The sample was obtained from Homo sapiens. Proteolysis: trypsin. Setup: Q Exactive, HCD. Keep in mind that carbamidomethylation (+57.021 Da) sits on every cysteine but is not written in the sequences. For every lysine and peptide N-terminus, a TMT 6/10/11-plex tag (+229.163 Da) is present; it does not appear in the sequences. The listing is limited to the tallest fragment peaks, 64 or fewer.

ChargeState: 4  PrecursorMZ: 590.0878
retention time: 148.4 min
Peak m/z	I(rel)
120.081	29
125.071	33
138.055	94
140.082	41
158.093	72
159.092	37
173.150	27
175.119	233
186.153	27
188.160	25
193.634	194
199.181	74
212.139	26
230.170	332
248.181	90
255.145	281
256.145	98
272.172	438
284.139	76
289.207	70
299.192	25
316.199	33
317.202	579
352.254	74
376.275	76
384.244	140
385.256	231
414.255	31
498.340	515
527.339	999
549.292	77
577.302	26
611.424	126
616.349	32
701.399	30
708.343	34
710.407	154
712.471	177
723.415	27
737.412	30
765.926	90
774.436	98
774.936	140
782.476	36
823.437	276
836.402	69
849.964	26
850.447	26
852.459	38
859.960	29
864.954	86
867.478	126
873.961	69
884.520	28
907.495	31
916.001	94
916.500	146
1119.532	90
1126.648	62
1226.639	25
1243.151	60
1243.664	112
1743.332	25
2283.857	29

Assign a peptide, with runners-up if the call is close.
SPLPWQHRLEGDTLIIPR, almost certain

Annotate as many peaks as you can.
158.093 [y_1-NH3]; 159.092 [Imm-W]; 175.119 [y_1]; 230.170 [intact tag]; 255.145 [y_2-NH3]; 256.145 [int. PW-CO]; 272.172 [y_2]; 284.139 [int. PW]; 289.207 [a_1]; 317.202 [b_1]; 385.256 [y_3]; 414.255 [b_2]; 498.340 [y_4]; 527.339 [b_3]; 549.292 [b_12+++]; 611.424 [y_5]; 616.349 [b_8++]; 701.399 [y_12-H2O++]; 710.407 [y_12++]; 712.471 [y_6]; 737.412 [b_10++]; 765.926 [b_11++]; 774.436 [y_13++]; 774.936 [y_13++ 13C]; 823.437 [b_12++]; 864.954 [b_13-H2O++]; 867.478 [y_14++]; 873.961 [b_13++]; 884.520 [y_8]; 907.495 [y_15-NH3++]; 916.001 [y_15++]; 916.500 [y_15++ 13C]; 1126.648 [y_10]

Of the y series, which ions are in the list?
y1, y2, y3, y4, y5, y6, y8, y10, y12, y13, y14 and y15.

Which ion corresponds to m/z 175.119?
At m/z 175.119: y_1, corresponding to the last residue (R), charge 1+.